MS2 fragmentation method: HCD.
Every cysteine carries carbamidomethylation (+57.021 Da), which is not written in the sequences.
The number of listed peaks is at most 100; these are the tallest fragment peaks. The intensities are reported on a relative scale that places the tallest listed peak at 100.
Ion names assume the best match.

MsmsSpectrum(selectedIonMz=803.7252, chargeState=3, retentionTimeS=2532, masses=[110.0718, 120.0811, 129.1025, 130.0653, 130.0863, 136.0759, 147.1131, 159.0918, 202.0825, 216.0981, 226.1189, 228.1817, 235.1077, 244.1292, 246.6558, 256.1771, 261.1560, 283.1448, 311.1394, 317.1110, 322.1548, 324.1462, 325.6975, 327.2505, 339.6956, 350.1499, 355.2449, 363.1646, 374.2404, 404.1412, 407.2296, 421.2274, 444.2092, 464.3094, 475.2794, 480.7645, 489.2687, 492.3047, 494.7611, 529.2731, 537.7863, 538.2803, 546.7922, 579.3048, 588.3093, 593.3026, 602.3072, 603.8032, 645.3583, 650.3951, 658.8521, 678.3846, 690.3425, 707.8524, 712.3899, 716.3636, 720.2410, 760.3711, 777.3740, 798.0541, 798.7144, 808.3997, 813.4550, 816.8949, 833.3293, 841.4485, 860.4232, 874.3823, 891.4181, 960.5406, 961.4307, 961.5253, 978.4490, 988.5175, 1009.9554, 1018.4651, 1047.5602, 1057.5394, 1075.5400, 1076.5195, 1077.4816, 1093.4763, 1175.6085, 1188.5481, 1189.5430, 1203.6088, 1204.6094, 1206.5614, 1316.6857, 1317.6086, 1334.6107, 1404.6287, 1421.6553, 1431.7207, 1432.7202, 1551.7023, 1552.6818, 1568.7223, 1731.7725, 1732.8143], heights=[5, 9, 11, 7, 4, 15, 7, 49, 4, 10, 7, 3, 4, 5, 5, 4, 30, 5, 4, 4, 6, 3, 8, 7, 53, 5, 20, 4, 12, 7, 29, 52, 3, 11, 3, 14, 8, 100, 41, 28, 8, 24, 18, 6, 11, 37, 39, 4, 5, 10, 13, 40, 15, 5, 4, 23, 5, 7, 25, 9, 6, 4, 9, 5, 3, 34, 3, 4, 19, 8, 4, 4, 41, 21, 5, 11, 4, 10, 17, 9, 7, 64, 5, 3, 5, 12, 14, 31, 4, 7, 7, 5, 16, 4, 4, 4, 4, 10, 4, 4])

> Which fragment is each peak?
147.1131 -> y1 +K, 261.1560 -> y2 +N, 374.2404 -> y3 +I, 489.2687 -> y4 +D, 690.3425 -> y6 +SN, 777.3740 -> y7 +S, 891.4181 -> y8 +N, 978.4490 -> y9 +S, 1093.4763 -> y10 +D, 1206.5614 -> y11 +L, 1334.6107 -> y12 +Q, 1421.6553 -> y13 +S, 1568.7223 -> y14 +F, 1731.7725 -> y15 +Y, 256.1771 -> b2 +RV, 355.2449 -> b3 +V, 492.3047 -> b4 +H, 246.6558 -> b4++, 678.3846 -> b5 +W, 339.6956 -> b5++, 841.4485 -> b6 +Y, 421.2274 -> b6++, 988.5175 -> b7 +F, 494.7611 -> b7++, 1075.5400 -> b8 +S, 538.2803 -> b8++, 1203.6088 -> b9 +Q, 602.3072 -> b9++, 1316.6857 -> b10 +L, 658.8521 -> b10++, 1431.7207 -> b11 +D, 716.3636 -> b11++, 816.8949 -> b13++ +SN, 860.4232 -> b14++ +S, 1018.4651 -> b17++ +SND, 129.1025 -> y1-H2O, 130.0863 -> y1-NH3, 244.1292 -> y2-NH3, 961.4307 -> y9-NH3, 1188.5481 -> y11-H2O, 1189.5430 -> y11-NH3, 1404.6287 -> y13-NH3, 1551.7023 -> y14-NH3, 120.0811 -> b2-NH3++, 475.2794 -> b4-NH3, 1057.5394 -> b8-H2O, 529.2731 -> b8-H2O++, 593.3026 -> b9-H2O++, 707.8524 -> b11-NH3++, 1009.9554 -> b17-NH3++, 228.1817 -> a2, 327.2505 -> a3, 464.3094 -> a4, 813.4550 -> a6, 1047.5602 -> a8, 1175.6085 -> a9, 798.0541 -> precursor-NH3+++, 202.0825 -> int SN, 216.0981 -> int SQ, 235.1077 -> int FS, 283.1448 -> int YF-CO, 311.1394 -> int YF, 317.1110 -> int DSN, 322.1548 -> int WY-CO, 324.1462 -> int HW, 350.1499 -> int WY, 363.1646 -> int FSQ, 404.1412 -> int DSNS, 444.2092 -> int SQLD, 110.0718 -> immonium H, 136.0759 -> immonium Y, 159.0918 -> immonium W, 1204.6094 -> b9 isotope, 1432.7202 -> b11 isotope

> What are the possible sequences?
1. RVVHWYFSQLDSNSSNDINK	99%